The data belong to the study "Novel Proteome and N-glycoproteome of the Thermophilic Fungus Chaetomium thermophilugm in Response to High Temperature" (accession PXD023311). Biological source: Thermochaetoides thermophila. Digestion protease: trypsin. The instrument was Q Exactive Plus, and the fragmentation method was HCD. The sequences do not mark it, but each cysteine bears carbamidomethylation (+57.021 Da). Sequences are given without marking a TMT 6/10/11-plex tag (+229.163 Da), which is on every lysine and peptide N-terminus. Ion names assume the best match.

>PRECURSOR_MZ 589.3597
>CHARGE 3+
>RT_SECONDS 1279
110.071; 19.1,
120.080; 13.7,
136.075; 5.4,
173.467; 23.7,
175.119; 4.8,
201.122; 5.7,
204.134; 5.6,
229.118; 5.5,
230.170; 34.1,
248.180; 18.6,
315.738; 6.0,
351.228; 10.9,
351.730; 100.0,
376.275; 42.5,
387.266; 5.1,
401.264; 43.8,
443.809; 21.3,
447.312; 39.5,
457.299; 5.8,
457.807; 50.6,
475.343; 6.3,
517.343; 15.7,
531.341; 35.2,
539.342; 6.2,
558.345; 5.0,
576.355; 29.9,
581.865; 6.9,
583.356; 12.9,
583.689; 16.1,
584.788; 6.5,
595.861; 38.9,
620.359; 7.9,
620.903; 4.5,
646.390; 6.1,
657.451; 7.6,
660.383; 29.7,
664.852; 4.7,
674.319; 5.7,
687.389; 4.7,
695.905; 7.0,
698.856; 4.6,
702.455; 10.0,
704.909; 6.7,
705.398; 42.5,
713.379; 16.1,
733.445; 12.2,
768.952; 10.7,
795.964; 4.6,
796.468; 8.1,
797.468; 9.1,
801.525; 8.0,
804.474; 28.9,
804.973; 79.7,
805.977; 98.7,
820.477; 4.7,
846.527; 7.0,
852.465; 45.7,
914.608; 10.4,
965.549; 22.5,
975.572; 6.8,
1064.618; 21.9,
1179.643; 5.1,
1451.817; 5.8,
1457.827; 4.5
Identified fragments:
351.730,b2 2+
457.807,b4 2+
852.465,y5
401.264,b3 2+
705.398,y4
376.275,y1
447.312,y2
595.861,b6 2+
531.341,b5 2+
230.170,intact tag
576.355,y3
660.383,b7 2+
965.549,y6
1064.618,y7
583.689,p-NH3 3+
120.080,Imm-F
583.356,p-H2O 3+
914.608,b4
702.455,b2
801.525,b3
695.905,b8 2+
1179.643,y8
558.345,y3-H2O
687.389,y4-H2O
Sequence: KDVLFEEAK, 99%
Mods: only the fixed ones | Theoretical neutral mass: 1765.0594 Da | Mass error: -1.2 ppm | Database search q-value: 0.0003 | Organism: Chaetomium thermophilum | Precursor neutral mass: 1765.057 Da | Order taken from the database: none